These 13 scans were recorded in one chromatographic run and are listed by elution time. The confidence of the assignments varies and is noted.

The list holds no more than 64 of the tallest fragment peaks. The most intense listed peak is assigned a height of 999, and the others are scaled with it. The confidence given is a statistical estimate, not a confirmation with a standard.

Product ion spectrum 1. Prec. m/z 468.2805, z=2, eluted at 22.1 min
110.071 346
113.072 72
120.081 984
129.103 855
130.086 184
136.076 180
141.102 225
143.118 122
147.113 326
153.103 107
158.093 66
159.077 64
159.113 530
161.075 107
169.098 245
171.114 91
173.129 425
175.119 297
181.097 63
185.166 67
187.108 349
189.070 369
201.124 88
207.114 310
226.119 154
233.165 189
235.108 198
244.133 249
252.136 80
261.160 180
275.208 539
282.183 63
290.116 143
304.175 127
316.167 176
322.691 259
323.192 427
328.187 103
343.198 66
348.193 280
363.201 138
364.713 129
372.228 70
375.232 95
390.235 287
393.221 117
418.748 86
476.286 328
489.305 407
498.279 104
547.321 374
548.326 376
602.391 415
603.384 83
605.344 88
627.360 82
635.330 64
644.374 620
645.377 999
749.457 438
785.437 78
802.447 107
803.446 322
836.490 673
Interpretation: VSFLVDKK
Confidence: confident, 99%
Close rivals: none in contention
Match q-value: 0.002
Annotation: 120.081 = immonium F; 129.103 = y1-H2O; 130.086 = y1-NH3; 147.113 = y1; 159.113 = a2; 169.098 = b2-H2O; 187.108 = b2; 275.208 = y2; 316.167 = b3-H2O; 328.187 = internal LVD; 343.198 = internal VDK; 348.193 = internal SFL; 372.228 = y3-H2O; 375.232 = y6++; 390.235 = y3; 418.748 = y7++; 489.305 = y4; 602.391 = y5; 749.457 = y6; 836.490 = y7

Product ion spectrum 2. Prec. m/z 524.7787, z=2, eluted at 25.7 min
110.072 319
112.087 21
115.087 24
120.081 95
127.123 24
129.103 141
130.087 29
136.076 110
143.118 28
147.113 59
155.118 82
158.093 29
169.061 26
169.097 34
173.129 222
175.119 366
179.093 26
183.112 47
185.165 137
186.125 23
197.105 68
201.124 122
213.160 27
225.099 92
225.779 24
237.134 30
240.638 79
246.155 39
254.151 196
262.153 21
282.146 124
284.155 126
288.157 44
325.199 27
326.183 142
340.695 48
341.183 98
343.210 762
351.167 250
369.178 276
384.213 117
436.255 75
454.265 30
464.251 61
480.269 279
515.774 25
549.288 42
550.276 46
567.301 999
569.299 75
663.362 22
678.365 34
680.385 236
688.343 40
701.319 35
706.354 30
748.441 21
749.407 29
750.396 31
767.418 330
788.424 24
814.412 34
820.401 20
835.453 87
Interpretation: (+42.01)-AAPSSLHAPR
Confidence: leaning, 70%
Close rivals: none in contention
Annotation: 110.072 = immonium H; 112.087 = immonium R-NH3; 158.093 = y1-NH3; 169.097 = internal AP; 173.129 = internal SL-CO; 175.119 = y1; 183.112 = internal SL-H2O; 201.124 = internal SL; 254.151 = a3; 282.146 = b3; 288.157 = internal SSL; 325.199 = y3-H2O; 326.183 = y3-NH3; 340.695 = y6++; 341.183 = a4; 343.210 = y3; 351.167 = b4-H2O; 369.178 = b4; 384.213 = y7++; 480.269 = y4; 515.774 = prec-H2O++; 569.299 = b6; 663.362 = y6-NH3; 680.385 = y6; 688.343 = b7-H2O; 706.354 = b7; 749.407 = y7-H2O; 750.396 = y7-NH3; 767.418 = y7

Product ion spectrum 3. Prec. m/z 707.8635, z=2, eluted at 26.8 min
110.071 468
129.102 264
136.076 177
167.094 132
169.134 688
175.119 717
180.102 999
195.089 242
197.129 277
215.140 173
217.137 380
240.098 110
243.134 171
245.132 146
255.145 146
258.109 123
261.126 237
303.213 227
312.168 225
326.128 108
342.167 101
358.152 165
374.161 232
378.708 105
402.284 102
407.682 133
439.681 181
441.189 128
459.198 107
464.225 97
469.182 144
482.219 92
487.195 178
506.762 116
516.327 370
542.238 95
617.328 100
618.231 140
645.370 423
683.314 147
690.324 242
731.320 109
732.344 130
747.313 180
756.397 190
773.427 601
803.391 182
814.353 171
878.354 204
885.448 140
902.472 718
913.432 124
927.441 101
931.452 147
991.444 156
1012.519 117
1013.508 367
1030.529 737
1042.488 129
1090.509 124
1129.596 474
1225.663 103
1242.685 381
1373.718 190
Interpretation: ELIQQADAGEGGVK
Confidence: fairly confident, 90%
Close rivals: none in contention
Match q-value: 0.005
Annotation: 129.102 = y1-H2O; 215.140 = a2; 243.134 = b2; 617.328 = y7; 732.344 = y8; 803.391 = y9; 913.432 = y10-H2O; 931.452 = y10; 1042.488 = y11-NH3
Likely also present: LMEYGHM(+15.99)LVQEQENVKR, 3+, precursor 707.35. Ions: 175.119 = y1; 245.132 = b2; 303.213 = y2; 402.284 = y3; 516.327 = y4; 645.370 = y5; 731.320 = b6; 773.427 = y6; 878.354 = b7; 902.472 = y7; 991.444 = b8; 1030.529 = y8; 1090.509 = b9; 1129.596 = y9; 1242.685 = y10

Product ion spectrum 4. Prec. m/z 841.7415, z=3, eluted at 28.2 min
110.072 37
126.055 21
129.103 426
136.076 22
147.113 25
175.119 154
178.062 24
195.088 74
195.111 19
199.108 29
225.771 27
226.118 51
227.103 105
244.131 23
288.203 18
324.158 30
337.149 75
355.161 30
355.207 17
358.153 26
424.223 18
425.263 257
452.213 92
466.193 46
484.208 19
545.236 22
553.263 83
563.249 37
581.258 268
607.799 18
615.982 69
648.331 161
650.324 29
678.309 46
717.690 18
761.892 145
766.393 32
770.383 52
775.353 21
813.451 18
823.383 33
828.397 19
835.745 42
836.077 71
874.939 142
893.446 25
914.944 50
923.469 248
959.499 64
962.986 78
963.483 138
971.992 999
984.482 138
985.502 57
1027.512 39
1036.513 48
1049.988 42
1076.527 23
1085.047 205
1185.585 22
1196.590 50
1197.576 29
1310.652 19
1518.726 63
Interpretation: (-17.03)-QDKPEPPPEGRLPDATQGSDHLR
Confidence: confident, 99%
Close rivals: none in contention
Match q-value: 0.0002
Annotation: 110.072 = immonium H; 175.119 = y1; 195.111 = internal PP; 199.108 = internal PE-CO; 227.103 = internal PE; 244.131 = internal DK; 288.203 = y2; 324.158 = internal PEP; 337.149 = b3-H2O; 355.161 = b3; 424.223 = a4; 425.263 = y3; 452.213 = b4; 553.263 = a5; 563.249 = b5-H2O; 581.258 = b5; 607.799 = b11++; 678.309 = b6; 761.892 = y14++; 766.393 = y21+++; 770.383 = b14++; 775.353 = b7; 835.745 = prec-H2O+++; 836.077 = prec-NH3+++; 874.939 = y16++; 914.944 = y17-NH3++; 923.469 = y17++; 962.986 = y18-H2O++; 963.483 = y18-NH3++; 971.992 = y18++; 984.482 = y9; 1027.512 = y19-H2O++; 1036.513 = y19++; 1049.988 = b20++; 1076.527 = y20-NH3++; 1085.047 = y20++; 1310.652 = b12-NH3

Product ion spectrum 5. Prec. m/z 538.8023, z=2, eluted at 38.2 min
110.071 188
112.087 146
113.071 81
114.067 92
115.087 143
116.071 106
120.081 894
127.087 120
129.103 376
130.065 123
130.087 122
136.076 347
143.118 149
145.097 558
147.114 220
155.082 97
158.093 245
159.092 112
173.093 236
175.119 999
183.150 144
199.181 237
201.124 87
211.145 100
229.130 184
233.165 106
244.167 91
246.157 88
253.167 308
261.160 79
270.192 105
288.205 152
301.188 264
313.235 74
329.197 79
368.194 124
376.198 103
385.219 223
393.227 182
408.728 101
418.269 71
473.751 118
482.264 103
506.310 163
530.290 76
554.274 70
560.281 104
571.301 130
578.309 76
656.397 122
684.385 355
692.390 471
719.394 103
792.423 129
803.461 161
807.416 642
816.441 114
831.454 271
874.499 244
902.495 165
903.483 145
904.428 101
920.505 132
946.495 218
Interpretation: LRDWLFAR
Confidence: confident, 99%
Close rivals: none in contention
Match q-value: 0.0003
Annotation: 112.087 = immonium R-NH3; 120.081 = immonium F; 158.093 = y1-NH3; 159.092 = immonium W; 175.119 = y1; 229.130 = y2-NH3; 233.165 = internal LF-CO; 246.157 = y2; 253.167 = b2-NH3; 261.160 = internal LF; 270.192 = b2; 368.194 = b3-NH3; 376.198 = y3-NH3; 385.219 = b3; 393.227 = y3; 473.751 = y7-NH3++; 482.264 = y7++; 506.310 = y4; 530.290 = prec-NH3++; 554.274 = b4-NH3; 571.301 = b4; 684.385 = b5; 692.390 = y5; 803.461 = a6; 807.416 = y6; 831.454 = b6; 874.499 = a7; 902.495 = b7; 946.495 = y7-NH3

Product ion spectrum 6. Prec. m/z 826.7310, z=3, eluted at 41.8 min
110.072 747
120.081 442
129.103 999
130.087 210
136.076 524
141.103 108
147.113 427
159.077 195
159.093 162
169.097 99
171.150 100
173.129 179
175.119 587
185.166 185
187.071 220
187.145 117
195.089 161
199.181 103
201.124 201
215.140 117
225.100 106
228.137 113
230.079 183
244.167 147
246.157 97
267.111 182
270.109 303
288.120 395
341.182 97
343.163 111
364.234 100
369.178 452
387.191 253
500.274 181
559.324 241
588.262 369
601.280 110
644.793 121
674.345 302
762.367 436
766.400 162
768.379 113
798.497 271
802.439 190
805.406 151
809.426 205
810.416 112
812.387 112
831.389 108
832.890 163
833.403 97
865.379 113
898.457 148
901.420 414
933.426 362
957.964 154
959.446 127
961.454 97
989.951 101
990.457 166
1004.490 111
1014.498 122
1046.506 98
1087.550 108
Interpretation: DATVLIHEATFEDSM(+15.99)KDEAIAR
Confidence: fairly confident, 90%
Close rivals: none in contention
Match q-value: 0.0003
Annotation: 110.072 = immonium H; 120.081 = immonium F; 159.077 = a2; 175.119 = y1; 187.071 = b2; 246.157 = y2; 270.109 = b3-H2O; 288.120 = b3; 364.234 = internal LIH; 369.178 = b4-H2O; 387.191 = b4; 500.274 = b5; 559.324 = y5; 674.345 = y6; 802.439 = y7; 805.406 = prec-CH4SO+++; 901.420 = y16-CH4SO++; 933.426 = y16++; 957.964 = y17-CH4SO++; 989.951 = y17++; 990.457 = y17++ M+1; 1046.506 = y18++

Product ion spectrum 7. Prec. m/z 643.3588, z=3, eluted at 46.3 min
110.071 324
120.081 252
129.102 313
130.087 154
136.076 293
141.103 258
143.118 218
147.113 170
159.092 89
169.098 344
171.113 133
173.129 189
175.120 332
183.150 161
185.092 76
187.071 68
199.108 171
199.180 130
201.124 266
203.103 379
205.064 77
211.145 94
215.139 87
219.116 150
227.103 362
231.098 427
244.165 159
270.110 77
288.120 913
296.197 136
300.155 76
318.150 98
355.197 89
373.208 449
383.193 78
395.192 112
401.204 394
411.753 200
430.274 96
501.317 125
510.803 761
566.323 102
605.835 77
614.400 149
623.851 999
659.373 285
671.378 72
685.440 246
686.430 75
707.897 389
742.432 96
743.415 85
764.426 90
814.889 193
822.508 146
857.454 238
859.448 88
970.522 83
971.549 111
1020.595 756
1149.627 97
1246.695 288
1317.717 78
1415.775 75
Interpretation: TEGIIPAPEPTHAIAAAIR
Confidence: confident, 99%
Close rivals: none in contention
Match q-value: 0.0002
Annotation: 110.071 = immonium H; 141.103 = internal PA-CO; 143.118 = internal GI-CO; 169.098 = internal PA; 171.113 = internal GI; 175.120 = y1; 183.150 = internal IP-CO; 187.071 = internal EG; 199.108 = internal PT; 203.103 = a2; 211.145 = internal IP; 227.103 = internal PE; 231.098 = b2; 270.110 = b3-H2O; 288.120 = b3; 300.155 = internal EGI; 373.208 = a4; 383.193 = b4-H2O; 395.192 = internal PAPE; 401.204 = b4; 411.753 = y8++; 430.274 = y4; 501.317 = y5; 510.803 = y10++; 566.323 = y11-H2O++; 614.400 = y6; 623.851 = y12++; 659.373 = y13++; 685.440 = y7; 707.897 = y14++; 764.426 = y15++; 822.508 = y8; 1020.595 = y10; 1149.627 = y11; 1246.695 = y12; 1317.717 = y13

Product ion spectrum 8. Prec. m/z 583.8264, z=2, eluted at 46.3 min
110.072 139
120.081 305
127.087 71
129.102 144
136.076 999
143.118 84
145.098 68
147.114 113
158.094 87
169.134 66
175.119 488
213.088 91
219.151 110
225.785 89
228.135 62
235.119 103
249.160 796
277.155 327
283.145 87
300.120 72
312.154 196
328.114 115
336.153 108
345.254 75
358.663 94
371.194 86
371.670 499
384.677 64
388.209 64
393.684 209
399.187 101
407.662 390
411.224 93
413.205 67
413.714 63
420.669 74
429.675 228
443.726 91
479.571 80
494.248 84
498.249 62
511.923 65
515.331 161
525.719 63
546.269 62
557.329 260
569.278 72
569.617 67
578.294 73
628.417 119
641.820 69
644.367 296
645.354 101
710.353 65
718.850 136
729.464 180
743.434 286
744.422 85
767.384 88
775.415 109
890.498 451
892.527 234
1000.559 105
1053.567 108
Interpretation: IYFVSPDVVK
Confidence: confident, 99%
Close rivals: none in contention
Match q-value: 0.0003
Annotation: 120.081 = immonium F; 129.102 = y1-H2O; 136.076 = immonium Y; 147.114 = y1; 249.160 = a2; 277.155 = b2; 300.120 = internal SPD; 312.154 = internal PDV; 345.254 = y3; 399.187 = internal VSPD; 411.224 = internal PDVV; 557.329 = y5; 644.367 = y6; 743.434 = y7; 890.498 = y8; 1053.567 = y9

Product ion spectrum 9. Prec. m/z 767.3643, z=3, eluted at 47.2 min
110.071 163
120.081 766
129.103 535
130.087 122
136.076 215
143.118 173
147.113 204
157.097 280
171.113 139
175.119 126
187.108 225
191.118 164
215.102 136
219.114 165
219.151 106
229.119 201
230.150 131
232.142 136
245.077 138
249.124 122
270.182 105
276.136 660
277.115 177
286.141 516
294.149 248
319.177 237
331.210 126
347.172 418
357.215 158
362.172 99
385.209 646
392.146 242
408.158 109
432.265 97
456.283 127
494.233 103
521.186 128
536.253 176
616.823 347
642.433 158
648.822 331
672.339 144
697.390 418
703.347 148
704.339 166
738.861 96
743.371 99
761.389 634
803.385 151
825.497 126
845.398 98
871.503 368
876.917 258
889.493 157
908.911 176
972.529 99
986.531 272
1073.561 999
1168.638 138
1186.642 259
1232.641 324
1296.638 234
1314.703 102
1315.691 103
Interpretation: VGLDVFEDEPYM(+15.99)KPGLAEM(+15.99)K
Confidence: confident, 99%
Close rivals: none in contention
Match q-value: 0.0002
Annotation: 120.081 = immonium F; 129.103 = a2; 130.087 = y1-NH3; 136.076 = immonium Y; 147.113 = y1; 157.097 = b2; 230.150 = y2-CH4SO; 270.182 = b3; 286.141 = internal GLD; 294.149 = y2; 357.215 = a4; 362.172 = internal DVF; 385.209 = b4; 392.146 = internal FED; 408.158 = internal PYM(+15.99); 494.233 = y4; 521.186 = internal FEDE; 536.253 = internal PYM(+15.99)K; 616.823 = y11-CH4SO++; 648.822 = y11++; 697.390 = y7-CH4SO; 704.339 = y12-H2O++; 743.371 = y7-H2O; 761.389 = y7; 876.917 = y15-CH4SO++; 908.911 = y15++; 1232.641 = y11-CH4SO; 1296.638 = y11
Likely also present: FAGAISDGGDIVVVGR, 2+, precursor 766.91. Ions: 175.119 = y1; 219.114 = b2; 232.142 = y2; 276.136 = b3; 331.210 = y3; 347.172 = b4; 642.433 = y6; 871.503 = y9; 986.531 = y10; 1073.561 = y11; 1186.642 = y12; 1314.703 = y14

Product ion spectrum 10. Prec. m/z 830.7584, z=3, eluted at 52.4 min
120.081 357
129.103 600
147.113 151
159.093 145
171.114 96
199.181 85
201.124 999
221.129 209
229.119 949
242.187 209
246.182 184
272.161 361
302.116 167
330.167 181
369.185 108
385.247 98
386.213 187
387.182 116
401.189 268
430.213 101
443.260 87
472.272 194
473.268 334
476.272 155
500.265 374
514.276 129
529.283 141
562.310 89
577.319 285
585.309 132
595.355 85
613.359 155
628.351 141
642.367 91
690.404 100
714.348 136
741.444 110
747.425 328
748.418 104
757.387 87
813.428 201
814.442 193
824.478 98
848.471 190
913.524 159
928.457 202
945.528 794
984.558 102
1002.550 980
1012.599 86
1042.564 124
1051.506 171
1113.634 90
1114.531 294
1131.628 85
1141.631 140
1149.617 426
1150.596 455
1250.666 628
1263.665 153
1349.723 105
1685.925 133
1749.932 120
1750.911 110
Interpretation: IIATHTDSPDVLIWDVEAQPNR
Confidence: fairly confident, 90%
Close rivals: none in contention
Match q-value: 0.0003
Annotation: 159.093 = immonium W; 199.181 = a2; 369.185 = y3-NH3; 386.213 = y3; 514.276 = y4; 585.309 = y5; 714.348 = y6; 813.428 = y7; 928.457 = y8; 1051.506 = b10; 1114.531 = y9; 1150.596 = b11; 1263.665 = b12
Likely also present: VETGVLKPGM(+15.99)LVTFGPTGLTTEVK, 3+, precursor 830.79. Ions: 147.113 = y1; 229.119 = b2; 246.182 = y2; 330.167 = b3; 476.272 = y4; 577.319 = y5; 690.404 = y6; 747.425 = y7; 848.471 = y8; 945.528 = y9; 1002.550 = y10; 1141.631 = b11; 1149.617 = y11; 1250.666 = y12

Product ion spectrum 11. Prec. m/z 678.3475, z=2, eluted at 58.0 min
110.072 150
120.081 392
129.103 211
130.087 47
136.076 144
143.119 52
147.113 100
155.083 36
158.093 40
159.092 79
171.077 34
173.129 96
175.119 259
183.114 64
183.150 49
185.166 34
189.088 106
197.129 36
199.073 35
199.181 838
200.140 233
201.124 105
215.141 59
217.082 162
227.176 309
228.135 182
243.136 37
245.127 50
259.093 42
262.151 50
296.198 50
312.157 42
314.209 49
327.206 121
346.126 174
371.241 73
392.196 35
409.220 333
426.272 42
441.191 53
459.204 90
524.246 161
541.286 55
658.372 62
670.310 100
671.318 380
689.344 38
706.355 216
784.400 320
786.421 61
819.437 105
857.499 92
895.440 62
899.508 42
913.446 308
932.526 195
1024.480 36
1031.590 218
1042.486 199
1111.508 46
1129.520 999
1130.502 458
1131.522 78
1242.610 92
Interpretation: LLSEEIFDFSR
Confidence: confident, 99%
Close rivals: none in contention
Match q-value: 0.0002
Annotation: 120.081 = immonium F; 158.093 = y1-NH3; 173.129 = internal LS-CO; 175.119 = y1; 183.114 = internal LS-H2O; 189.088 = internal SE-CO; 199.073 = internal SE-H2O; 199.181 = a2; 201.124 = internal LS; 215.141 = internal EI-CO; 217.082 = internal SE; 227.176 = b2; 243.136 = internal EI; 245.127 = y2-NH3; 259.093 = internal EE; 262.151 = y2; 296.198 = b3-H2O; 314.209 = b3; 346.126 = internal SEE; 392.196 = y3-NH3; 409.220 = y3; 524.246 = y4; 671.318 = y5; 784.400 = y6; 895.440 = y7-H2O; 913.446 = y7; 1024.480 = y8-H2O; 1042.486 = y8; 1111.508 = y9-H2O; 1129.520 = y9; 1242.610 = y10

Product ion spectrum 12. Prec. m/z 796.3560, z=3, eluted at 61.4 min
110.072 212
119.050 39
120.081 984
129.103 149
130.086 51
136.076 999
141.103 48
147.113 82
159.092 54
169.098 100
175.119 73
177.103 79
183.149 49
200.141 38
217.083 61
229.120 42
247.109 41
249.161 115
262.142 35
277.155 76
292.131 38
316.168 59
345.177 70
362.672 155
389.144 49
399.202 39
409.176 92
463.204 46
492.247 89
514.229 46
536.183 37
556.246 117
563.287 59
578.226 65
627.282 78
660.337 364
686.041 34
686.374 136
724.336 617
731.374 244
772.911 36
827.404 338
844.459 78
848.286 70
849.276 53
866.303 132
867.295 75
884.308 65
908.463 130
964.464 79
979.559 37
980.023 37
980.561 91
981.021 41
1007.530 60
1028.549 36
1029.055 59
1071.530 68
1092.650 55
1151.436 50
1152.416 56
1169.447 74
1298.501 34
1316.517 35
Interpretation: QYNM(+15.99)DNTLDGFYIAPSFMDK picked at isotope +1
Confidence: leaning, 75%
Close rivals: KYDFDNTM(+15.99)DGLYIAPAFM(+15.99)DK (doubtful, 10%)
More than one peptide fits the precursor and some of the fragments.
Annotation for the leading candidate: 120.081 = immonium F; 129.103 = y1-H2O; 130.086 = y1-NH3; 136.076 = immonium Y; 141.103 = internal AP-CO; 147.113 = y1; 169.098 = internal AP; 229.120 = internal LD; 249.161 = internal YI-CO; 262.142 = y2; 277.155 = internal YI; 292.131 = b2; 362.672 = y6++; 389.144 = b3-NH3; 463.204 = internal PSFM; 536.183 = b4-NH3; 627.282 = y5; 724.336 = y6; 866.303 = b7-NH3; 908.463 = y8; 1071.530 = y9; 1151.436 = b10-NH3; 1298.501 = b11-NH3

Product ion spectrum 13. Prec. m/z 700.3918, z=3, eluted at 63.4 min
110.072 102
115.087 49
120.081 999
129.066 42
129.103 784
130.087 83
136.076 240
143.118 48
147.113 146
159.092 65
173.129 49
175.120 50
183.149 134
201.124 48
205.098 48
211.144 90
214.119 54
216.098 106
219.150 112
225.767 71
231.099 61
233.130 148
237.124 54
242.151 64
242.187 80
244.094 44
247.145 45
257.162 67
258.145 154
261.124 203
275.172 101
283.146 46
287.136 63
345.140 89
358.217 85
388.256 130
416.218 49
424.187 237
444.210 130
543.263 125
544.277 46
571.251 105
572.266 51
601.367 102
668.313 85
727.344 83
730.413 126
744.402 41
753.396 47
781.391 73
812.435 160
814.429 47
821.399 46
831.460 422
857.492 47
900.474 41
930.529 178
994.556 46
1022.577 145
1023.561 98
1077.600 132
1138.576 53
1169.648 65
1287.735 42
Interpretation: LKPYYFPLFVTENVLQK
Confidence: confident, 99%
Close rivals: none in contention
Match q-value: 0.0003
Annotation: 120.081 = immonium F; 129.103 = y1-H2O; 130.087 = y1-NH3; 136.076 = immonium Y; 147.113 = y1; 173.129 = internal VT-CO; 183.149 = internal PL-CO; 201.124 = internal VT; 211.144 = internal PL; 214.119 = internal NV; 216.098 = internal EN-CO; 219.150 = internal FV-CO; 231.099 = internal TE; 233.130 = internal PY-CO; 242.151 = internal LQ; 242.187 = b2; 244.094 = internal EN; 247.145 = internal FV; 257.162 = y2-H2O; 258.145 = y2-NH3; 261.124 = internal PY; 275.172 = y2; 345.140 = internal TEN; 388.256 = y3; 424.187 = internal PYY; 444.210 = internal VTEN; 601.367 = y5; 668.313 = internal PYYFP; 730.413 = y6; 781.391 = internal PYYFPL; 812.435 = b6; 814.429 = y7-NH3; 831.460 = y7; 930.529 = y8; 1022.577 = b8; 1077.600 = y9; 1169.648 = b9; 1287.735 = y11

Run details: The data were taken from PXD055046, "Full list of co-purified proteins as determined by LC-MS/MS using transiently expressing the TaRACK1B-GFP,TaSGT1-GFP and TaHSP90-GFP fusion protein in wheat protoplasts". The sample was obtained from Triticum aestivum. Recorded for this sample: material: protoplasts; genotype: transient expression of TaSGT1-GFP; treatment: bait TaSGT1-GFP; time: 16 h after transfection; extract: immunoprecipitation eluate. Enzymatic digestion was performed using trypsin. Tandem mass spectra were obtained by HCD.